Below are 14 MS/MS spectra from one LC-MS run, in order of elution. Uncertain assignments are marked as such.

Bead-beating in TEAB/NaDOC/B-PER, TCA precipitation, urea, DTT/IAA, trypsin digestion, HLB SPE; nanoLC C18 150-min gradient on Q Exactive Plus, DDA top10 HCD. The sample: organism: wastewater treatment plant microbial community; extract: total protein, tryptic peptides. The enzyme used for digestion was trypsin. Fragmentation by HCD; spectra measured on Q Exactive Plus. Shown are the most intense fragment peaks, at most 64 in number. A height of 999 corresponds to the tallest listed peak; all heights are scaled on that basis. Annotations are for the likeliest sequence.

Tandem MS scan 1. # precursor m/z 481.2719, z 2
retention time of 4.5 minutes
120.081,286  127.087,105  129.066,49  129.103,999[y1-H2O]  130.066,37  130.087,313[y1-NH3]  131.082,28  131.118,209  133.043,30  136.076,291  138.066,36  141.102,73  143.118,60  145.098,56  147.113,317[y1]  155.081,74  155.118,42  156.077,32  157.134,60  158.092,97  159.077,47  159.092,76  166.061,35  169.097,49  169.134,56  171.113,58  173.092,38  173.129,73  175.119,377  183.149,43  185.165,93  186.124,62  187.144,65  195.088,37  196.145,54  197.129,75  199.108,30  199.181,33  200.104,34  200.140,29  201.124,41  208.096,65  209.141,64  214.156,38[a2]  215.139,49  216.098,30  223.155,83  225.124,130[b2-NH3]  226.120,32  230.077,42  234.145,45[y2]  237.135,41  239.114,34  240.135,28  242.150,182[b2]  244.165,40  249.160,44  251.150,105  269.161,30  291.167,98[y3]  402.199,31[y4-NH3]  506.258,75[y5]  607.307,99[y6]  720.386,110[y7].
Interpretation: IQITSQGSK (85%)
Mods: none; Calculated monoisotopic mass: 960.5240 Da; Error: +5.4 ppm; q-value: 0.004; Order taken from the database: I1-Q2, S5-Q6

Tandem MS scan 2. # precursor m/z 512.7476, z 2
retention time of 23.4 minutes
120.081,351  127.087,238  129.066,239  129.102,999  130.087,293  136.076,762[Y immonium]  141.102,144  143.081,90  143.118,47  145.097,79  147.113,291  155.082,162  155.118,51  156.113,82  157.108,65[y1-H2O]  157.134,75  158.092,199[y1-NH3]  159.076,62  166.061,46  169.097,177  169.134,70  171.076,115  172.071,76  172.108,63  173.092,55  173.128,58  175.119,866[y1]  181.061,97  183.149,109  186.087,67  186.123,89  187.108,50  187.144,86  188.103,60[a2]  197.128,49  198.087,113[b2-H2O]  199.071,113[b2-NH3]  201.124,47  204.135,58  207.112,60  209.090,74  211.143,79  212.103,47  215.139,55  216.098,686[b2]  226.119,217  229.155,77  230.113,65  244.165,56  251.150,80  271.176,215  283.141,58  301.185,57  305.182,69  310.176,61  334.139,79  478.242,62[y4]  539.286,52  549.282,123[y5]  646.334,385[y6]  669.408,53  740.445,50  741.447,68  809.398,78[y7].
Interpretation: TNYPAMTAR (90%)
Mods: none; Calculated monoisotopic mass: 1023.4808 Da; Error: -0.1 ppm; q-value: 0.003; Order taken from the database: T1-N2, M6-A8

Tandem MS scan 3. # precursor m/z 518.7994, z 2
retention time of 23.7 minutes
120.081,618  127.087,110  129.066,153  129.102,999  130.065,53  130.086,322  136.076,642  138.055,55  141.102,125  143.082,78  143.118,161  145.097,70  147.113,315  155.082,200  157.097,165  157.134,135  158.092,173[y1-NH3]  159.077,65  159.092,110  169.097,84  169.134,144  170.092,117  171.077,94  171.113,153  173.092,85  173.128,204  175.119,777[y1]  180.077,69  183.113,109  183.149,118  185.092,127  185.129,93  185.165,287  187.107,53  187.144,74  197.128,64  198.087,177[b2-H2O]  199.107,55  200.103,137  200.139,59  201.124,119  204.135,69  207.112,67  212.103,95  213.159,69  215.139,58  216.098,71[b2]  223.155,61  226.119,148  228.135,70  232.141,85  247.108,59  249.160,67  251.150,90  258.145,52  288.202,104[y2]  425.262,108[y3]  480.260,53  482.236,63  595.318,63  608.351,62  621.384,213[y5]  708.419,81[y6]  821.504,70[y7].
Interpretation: QSLSPVHLR (90%)
Mods: none; Calculated monoisotopic mass: 1035.5825 Da; Error: +1.7 ppm; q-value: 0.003; Order taken from the database: Q1-S2, P5-V6

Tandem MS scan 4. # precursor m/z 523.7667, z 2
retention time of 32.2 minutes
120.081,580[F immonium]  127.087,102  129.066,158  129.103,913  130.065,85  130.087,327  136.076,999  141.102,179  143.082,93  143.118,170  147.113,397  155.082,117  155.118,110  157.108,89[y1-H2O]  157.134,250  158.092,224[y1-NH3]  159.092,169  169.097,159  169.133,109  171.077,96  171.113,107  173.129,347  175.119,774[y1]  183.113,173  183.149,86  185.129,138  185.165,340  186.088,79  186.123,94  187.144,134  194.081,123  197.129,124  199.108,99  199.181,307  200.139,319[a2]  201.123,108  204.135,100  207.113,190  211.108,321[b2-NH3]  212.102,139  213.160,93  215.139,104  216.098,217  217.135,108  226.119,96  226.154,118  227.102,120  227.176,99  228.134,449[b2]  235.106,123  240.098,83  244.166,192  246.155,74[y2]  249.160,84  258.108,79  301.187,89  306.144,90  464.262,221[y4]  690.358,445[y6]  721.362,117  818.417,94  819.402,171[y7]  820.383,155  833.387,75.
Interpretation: VQEPEFAAR (80%)

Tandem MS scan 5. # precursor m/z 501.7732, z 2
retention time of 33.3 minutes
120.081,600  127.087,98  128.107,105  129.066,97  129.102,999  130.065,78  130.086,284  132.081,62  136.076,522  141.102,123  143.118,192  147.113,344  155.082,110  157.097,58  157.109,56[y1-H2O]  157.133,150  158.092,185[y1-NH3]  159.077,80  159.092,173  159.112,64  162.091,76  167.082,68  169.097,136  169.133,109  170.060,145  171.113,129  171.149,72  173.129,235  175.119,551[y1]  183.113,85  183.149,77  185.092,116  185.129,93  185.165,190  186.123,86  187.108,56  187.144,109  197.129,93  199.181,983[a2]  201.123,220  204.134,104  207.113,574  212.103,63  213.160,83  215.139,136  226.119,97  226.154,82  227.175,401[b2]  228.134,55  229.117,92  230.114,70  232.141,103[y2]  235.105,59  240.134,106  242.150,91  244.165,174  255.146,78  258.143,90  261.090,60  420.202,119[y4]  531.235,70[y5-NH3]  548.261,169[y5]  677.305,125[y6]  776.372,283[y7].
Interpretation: LIVEQGMGR (90%)
Mods: none; Calculated monoisotopic mass: 1001.5328 Da; Error: -1.0 ppm; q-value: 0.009; Order taken from the database: G6-M7

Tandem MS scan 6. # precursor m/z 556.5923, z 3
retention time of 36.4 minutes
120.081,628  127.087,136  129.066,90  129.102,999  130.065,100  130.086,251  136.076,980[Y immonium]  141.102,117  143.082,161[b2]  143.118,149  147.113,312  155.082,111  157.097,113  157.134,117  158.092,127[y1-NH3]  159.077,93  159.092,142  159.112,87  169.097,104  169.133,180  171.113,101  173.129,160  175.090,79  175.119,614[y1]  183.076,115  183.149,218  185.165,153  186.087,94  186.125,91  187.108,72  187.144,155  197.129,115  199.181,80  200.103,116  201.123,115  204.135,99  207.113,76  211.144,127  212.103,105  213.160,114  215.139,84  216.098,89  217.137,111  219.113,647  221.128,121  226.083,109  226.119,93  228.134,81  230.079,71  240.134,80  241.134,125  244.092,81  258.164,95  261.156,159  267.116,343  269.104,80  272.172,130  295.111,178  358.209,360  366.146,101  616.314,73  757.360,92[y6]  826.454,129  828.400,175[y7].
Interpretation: AANESVMHAGQYAYR (90%)
Mods: none; Calculated monoisotopic mass: 1666.7522 Da; Error: +1.7 ppm; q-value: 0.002; Order taken from the database: N3-H8, G10-Y14

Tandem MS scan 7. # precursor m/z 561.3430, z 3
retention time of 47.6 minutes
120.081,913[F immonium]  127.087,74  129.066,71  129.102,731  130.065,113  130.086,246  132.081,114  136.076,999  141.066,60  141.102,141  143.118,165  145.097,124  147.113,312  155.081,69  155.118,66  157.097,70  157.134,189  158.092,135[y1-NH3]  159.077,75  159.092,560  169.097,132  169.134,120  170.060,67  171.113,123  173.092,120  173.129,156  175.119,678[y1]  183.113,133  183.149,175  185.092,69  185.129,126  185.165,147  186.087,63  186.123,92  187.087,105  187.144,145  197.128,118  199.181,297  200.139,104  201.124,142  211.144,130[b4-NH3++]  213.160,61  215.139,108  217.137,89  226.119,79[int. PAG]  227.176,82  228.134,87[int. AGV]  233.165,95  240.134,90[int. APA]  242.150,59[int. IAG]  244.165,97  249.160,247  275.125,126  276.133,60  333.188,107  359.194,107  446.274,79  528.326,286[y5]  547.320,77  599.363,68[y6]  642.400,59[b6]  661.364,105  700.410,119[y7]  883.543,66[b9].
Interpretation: KPIVGFIAGVTAPAGKR (90%)
Mods: none; Calculated monoisotopic mass: 1681.0039 Da; Error: +1.9 ppm; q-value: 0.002; Order taken from the database: K1-F6, I7-G9, P13-K16

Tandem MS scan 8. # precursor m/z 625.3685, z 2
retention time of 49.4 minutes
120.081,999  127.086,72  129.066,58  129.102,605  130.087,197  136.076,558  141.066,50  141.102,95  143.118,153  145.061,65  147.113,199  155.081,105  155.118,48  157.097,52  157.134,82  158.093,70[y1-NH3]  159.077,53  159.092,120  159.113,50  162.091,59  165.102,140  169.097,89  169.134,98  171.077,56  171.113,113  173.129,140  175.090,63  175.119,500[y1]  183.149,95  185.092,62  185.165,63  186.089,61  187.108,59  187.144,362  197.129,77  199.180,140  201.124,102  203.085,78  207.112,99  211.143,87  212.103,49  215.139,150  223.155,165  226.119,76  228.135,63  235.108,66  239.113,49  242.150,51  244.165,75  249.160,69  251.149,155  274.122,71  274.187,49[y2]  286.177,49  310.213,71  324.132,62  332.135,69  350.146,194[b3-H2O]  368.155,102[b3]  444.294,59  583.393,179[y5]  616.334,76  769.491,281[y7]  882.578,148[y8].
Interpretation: ETHLSVPLVVR (75%)

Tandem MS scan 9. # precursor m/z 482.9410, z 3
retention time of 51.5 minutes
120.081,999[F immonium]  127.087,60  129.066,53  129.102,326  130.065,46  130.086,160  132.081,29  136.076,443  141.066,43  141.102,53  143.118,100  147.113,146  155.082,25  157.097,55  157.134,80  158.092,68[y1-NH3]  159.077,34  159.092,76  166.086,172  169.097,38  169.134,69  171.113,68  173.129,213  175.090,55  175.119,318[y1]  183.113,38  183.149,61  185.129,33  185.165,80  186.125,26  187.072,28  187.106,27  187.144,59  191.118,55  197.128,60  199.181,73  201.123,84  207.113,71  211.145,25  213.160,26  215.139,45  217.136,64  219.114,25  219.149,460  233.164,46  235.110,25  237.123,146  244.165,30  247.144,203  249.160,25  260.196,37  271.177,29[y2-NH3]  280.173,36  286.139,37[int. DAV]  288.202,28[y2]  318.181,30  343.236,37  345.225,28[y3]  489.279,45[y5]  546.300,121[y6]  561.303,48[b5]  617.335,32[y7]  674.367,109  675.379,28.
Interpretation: KFDAVIVGAGGSGLR (99%)
Mods: none; Calculated monoisotopic mass: 1445.7991 Da; Error: +1.5 ppm; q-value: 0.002; Order taken from the database: K1-V5, I6-G8, G11-S12

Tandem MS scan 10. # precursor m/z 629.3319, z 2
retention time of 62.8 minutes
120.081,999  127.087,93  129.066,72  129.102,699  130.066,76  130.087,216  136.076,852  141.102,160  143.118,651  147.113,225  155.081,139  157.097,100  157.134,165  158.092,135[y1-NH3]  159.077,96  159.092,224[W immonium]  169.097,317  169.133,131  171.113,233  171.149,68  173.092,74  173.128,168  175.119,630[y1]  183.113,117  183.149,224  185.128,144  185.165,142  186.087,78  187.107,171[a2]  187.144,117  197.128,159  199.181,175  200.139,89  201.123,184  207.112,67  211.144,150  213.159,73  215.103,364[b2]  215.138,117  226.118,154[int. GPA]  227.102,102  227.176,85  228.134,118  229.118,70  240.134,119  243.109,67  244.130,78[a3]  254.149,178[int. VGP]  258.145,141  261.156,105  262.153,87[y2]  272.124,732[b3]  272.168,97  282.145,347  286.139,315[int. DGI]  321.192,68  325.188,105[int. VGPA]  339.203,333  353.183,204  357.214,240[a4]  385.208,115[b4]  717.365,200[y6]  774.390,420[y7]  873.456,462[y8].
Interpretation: VDGIVGPATWSR (99%)
Mods: none; Calculated monoisotopic mass: 1256.6513 Da; Error: -1.7 ppm; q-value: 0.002; Order taken from the database: V1-D2, P7-W10

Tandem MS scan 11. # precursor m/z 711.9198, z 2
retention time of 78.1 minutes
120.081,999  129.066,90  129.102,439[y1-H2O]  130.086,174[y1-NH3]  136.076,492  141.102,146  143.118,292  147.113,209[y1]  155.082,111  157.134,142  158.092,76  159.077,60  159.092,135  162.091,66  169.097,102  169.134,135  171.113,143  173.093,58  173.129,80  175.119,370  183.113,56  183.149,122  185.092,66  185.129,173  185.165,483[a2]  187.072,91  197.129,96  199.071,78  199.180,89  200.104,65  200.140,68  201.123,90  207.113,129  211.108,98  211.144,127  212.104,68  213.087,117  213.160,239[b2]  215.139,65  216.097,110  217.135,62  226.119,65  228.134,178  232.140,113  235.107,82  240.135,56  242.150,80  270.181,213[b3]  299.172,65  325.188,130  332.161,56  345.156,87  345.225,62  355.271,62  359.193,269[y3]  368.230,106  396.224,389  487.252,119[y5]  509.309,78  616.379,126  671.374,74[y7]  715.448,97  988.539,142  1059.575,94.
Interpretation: VLGIQQIAIGAPDK (90%)
Mods: none; Calculated monoisotopic mass: 1421.8242 Da; Error: +0.6 ppm; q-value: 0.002; Order taken from the database: V1-L2, I4-I7, A8-I9, G10-A11, P12-D13

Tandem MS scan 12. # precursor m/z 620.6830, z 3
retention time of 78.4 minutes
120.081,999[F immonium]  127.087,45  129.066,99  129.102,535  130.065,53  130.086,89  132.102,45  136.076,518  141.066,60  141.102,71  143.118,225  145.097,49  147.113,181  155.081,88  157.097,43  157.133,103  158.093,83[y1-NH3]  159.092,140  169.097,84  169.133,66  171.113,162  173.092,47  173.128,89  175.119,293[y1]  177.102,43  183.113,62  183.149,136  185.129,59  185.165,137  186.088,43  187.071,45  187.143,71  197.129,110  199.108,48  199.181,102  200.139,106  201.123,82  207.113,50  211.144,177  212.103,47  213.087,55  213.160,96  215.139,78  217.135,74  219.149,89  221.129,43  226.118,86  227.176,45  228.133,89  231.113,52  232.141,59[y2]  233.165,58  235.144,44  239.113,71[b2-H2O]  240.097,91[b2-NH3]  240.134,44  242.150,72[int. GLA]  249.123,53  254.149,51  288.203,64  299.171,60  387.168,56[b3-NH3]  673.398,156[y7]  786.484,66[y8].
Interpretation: QQFVGLASDKLGTVALGR (60%)

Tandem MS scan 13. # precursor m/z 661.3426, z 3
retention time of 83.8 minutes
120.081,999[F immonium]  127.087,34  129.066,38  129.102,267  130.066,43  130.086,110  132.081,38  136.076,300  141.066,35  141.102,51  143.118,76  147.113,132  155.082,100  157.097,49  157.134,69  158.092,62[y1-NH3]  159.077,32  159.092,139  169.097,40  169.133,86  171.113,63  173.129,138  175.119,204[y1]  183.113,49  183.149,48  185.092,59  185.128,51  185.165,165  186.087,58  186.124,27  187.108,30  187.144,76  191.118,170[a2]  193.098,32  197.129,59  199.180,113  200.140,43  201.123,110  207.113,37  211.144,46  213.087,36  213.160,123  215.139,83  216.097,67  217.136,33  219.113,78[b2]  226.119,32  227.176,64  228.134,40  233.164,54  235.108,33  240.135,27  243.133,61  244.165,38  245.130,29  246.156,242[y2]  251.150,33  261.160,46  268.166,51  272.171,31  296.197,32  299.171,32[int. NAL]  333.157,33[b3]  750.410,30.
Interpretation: FANALELHEQLANLGDAR (60%)

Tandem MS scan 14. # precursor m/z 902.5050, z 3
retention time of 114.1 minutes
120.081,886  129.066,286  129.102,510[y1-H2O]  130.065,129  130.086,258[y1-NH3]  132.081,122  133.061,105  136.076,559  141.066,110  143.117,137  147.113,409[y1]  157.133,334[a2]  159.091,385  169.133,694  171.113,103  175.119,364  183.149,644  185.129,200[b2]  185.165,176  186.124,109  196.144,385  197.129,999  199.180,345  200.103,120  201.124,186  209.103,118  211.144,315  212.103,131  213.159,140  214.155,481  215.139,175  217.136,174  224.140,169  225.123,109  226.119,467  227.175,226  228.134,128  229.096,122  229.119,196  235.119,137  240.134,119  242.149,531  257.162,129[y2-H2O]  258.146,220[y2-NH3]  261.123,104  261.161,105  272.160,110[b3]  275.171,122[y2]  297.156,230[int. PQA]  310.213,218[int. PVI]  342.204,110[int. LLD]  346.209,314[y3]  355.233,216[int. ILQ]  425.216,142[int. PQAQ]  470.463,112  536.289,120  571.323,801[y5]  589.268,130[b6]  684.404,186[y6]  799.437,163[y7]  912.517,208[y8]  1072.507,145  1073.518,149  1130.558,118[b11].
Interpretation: IASGEMLGKDQPVILQLLDLPQAQK (90%)
Mods: none; Calculated monoisotopic mass: 2704.4833 Da; Error: +3.6 ppm; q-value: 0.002; Order taken from the database: I1-A2, G4-M6, L7-Q11, P12-L17, P21-Q22